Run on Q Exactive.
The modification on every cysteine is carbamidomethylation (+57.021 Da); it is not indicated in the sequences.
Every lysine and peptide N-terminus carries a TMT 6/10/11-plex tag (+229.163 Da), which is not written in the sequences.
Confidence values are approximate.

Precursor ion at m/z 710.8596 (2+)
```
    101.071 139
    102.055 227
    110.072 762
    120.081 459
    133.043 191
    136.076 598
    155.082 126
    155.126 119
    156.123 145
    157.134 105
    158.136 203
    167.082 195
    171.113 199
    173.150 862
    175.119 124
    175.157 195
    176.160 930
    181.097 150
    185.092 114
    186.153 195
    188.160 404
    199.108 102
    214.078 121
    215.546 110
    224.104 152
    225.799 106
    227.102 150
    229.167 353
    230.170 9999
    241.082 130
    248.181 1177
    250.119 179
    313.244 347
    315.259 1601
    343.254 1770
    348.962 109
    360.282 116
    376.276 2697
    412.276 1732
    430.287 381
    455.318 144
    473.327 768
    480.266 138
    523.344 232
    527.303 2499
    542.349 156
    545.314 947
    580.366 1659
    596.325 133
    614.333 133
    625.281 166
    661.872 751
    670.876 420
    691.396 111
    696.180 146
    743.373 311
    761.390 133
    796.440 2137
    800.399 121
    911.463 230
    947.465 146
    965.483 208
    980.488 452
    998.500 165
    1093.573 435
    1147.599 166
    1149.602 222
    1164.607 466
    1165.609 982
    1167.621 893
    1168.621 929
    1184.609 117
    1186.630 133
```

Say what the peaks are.
230.170 [cleaved tag] | 376.276 [y_1] | 527.303 [b_3-H3PO4] | 796.440 [y_5] | 343.254 [b_1] | 412.276 [b_2-H3PO4] | 580.366 [y_3] | 315.259 [a_1] | 661.872 [p-H3PO4 2+] | 120.081 [immonium F] | 980.488 [y_7-H3PO4] | 743.373 [b_5-H3PO4] | 523.344 [y_2] | 911.463 [y_6] | 102.055 [immonium E] | 625.281 [b_3] | 947.465 [b_7-H3PO4] | 614.333 [b_4-H3PO4] | 800.399 [b_6-H3PO4] | 691.396 [y_4-H2O]

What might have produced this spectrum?
IS(+79.97)DSEGFK
Estimated confidence: 98%
Other contenders: none found

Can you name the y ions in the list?
y1, y2, y3, y5 and y6.